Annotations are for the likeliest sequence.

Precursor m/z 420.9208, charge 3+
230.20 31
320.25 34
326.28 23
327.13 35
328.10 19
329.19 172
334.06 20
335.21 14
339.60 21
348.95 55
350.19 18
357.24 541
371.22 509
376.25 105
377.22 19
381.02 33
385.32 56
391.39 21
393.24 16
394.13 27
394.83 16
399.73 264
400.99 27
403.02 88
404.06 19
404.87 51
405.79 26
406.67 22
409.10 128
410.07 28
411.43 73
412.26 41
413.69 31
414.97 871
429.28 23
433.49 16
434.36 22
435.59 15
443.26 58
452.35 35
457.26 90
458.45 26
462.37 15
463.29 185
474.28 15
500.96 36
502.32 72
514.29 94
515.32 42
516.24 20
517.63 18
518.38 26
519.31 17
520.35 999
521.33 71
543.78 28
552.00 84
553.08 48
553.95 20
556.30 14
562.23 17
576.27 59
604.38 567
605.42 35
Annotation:
y1 +K(tmt) 376.25
y2 +S 463.29
y3 +G 520.35
y4²⁺ +H 329.19
y5²⁺ +F 403.02
b2 +(tmt)-IN 457.26
b3 +F 604.38
b4²⁺ +H 371.22
b5²⁺ +G 399.73
b6²⁺ +S 443.26
y3-H2O 502.32
a2 429.28
precursor-H2O³⁺ 414.97
y1 M+1 377.22
b2 M+1 458.45
y3 M+1 521.33
b3 M+1 605.42
Possible peptides:
* (tmt)-INFHGSK(tmt)	near certain
PTMs: a TMT 6/10/11-plex tag on the N-terminus and a TMT 6/10/11-plex tag on K7 | Calculated monoisotopic mass: 1259.7392 Da | Bond coverage: 5 of 6 | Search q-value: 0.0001 | Protein's organism: Homo sapiens | Order not fixed by the main ion series: I1-N2

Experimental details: Sample species: Homo sapiens. Sample details: run type: fraction series; strain: Jurkat; material: cells; health: T-cell acute lymphoblastic leukemia cell line; time: 4 hours; tmt channels: vehicle (DMSO) x3, ALV1 1 µM, ALV2 1 µM; fraction: 3. Protease for the digest: trypsin. Instrument: Orbitrap Fusion Lumos, CID. Expect fragment mass errors of up to 0.5 m/z.